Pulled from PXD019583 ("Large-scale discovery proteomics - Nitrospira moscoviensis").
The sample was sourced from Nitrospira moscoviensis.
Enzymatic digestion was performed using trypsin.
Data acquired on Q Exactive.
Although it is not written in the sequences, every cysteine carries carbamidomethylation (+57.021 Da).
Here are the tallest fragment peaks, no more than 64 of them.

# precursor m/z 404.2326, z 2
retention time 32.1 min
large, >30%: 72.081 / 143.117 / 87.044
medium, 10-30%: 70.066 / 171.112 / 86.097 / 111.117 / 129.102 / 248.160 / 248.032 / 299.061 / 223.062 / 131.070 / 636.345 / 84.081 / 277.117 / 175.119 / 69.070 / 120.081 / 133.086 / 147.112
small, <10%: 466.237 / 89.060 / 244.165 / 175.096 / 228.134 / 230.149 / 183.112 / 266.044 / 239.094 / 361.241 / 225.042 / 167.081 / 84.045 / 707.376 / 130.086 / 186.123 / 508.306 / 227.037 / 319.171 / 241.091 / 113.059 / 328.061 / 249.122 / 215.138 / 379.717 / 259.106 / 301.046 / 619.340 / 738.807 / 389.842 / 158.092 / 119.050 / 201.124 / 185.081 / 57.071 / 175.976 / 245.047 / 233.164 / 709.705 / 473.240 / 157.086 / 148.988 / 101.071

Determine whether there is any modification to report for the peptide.
Negative.

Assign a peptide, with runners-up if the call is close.
AVEFLTK 98%

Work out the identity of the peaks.
  147.112 y1
  248.160 y2
  361.241 y3
  508.306 y4
  171.112 b2
  129.102 y1-H2O
  130.086 y1-NH3
  230.149 y2-H2O
  619.340 y5-H2O
  143.117 a2
  215.138 internal LT
  249.122 internal EF-CO
  259.106 internal EF-H2O
  277.117 internal EF
  72.081 immonium V
  84.045 immonium E-H2O
  84.081 immonium K-NH3
  86.097 immonium L/I
  120.081 immonium F
Probable second peptide in the scan: VAGLFSGR/2 at m/z 403.73, with y1 175.119, b3 228.134, y3 319.171, y4 466.237, y6 636.345, y7 707.376